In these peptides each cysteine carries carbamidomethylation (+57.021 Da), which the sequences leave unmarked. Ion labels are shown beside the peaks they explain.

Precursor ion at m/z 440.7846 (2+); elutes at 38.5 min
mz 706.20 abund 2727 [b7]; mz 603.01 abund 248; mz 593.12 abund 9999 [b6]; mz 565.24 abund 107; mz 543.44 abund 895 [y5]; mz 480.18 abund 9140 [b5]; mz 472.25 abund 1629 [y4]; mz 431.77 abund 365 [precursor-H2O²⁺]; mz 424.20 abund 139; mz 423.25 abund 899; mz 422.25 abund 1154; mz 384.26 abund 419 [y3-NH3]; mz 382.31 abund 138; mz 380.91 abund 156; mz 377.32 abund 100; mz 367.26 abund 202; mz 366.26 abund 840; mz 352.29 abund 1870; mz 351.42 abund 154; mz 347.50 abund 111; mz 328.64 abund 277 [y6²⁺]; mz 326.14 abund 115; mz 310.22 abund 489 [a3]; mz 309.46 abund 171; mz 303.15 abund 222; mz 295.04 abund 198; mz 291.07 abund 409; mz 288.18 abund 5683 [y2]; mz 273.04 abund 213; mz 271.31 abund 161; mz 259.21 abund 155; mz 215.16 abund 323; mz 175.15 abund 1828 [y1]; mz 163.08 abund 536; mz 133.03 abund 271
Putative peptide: [Gln->pyro-Glu]-QIIAALLR - 95%
PTMs: cyclisation to pyroglutamate on the N-terminus; Theoretical neutral mass: 879.5542 Da; Share of listed intensity explained: 79%; Bond coverage: 6 of 7; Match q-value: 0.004; Observed mass: 879.555 Da

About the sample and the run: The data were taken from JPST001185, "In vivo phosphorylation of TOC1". Species: Arabidopsis thaliana. The study maps in vivo phosphorylation sites of the Arabidopsis clock protein TOC1. A Myc-tagged N-terminal portion of TOC1, wild type or a mutant (S194A, S201A, T204A), was expressed in tobacco leaves, immunoprecipitated, separated by SDS-PAGE, and gel bands were analysed by mass spectrometry. Recorded for this sample: material: leaf; extract: anti-Myc immunoprecipitate, SDS-PAGE gel band. Cleavage enzyme: trypsin. Recorded with CID fragmentation (instrument: LTQ Orbitrap). Low-resolution MS/MS; allow 0.5 m/z on fragment masses.